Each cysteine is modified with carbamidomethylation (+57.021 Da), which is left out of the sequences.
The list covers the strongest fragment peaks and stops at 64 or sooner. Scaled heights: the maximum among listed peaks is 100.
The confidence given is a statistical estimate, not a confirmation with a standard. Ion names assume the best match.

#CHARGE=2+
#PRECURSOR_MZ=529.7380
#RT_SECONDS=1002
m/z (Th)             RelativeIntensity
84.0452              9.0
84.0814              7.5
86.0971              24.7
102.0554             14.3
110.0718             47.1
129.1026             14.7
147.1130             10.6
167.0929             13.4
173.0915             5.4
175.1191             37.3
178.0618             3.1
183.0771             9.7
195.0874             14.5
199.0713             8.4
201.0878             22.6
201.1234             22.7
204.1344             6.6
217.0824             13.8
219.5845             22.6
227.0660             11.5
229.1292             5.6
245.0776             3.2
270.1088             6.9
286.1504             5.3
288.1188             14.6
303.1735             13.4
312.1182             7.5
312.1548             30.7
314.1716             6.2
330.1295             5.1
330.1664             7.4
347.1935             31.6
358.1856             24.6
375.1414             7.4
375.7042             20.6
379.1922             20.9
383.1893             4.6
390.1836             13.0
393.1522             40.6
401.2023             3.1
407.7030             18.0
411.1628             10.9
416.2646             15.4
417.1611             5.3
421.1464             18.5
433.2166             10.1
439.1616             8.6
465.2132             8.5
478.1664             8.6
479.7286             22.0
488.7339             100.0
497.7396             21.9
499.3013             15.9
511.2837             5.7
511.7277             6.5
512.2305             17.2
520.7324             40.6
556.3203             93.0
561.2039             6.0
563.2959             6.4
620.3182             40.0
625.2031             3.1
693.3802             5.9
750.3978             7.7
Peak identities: 175.1191 -> y1 +R, 303.1735 -> y2 +Q, 416.2646 -> y3 +I, 563.2959 -> y4 +M(ox), 620.3182 -> y5 +G, 379.1922 -> y6++ +H, 407.7030 -> y7++ +G, 465.2132 -> y8++ +D, 245.0776 -> b2 +ED, 439.1616 -> b4 +GH, 286.1504 -> y2-NH3, 499.3013 -> y4-CH4SO, 556.3203 -> y5-CH4SO, 693.3802 -> y6-CH4SO, 347.1935 -> y6-CH4SO++, 750.3978 -> y7-CH4SO, 375.7042 -> y7-CH4SO++, 433.2166 -> y8-CH4SO++, 227.0660 -> b2-H2O, 421.1464 -> b4-H2O, 478.1664 -> b5-H2O, 625.2031 -> b6-H2O, 102.0554 -> a1, 217.0824 -> a2, 411.1628 -> a4, 497.7396 -> p-CH4SO++, 520.7324 -> p-H2O++, 84.0452 -> imm(E-H2O), 86.0971 -> imm(L/I), 110.0718 -> imm(H)
First choice: EDGHGM(ox)IQR
Match confidence: secure, 99%
Formula: C41H67N15O16S
Precursor mass error: +0.3 ppm
Explained intensity: 54%
Backbone bonds with an ion: 8 of 8
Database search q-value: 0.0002
Precursor neutral mass: 1057.461 Da
Order taken from the database: none

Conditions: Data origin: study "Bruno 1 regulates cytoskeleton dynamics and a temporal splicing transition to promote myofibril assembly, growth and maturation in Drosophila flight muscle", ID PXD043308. The sample under study is from Drosophila melanogaster. Enzyme: trypsin. Data were collected with HCD fragmentation on Q Exactive HF.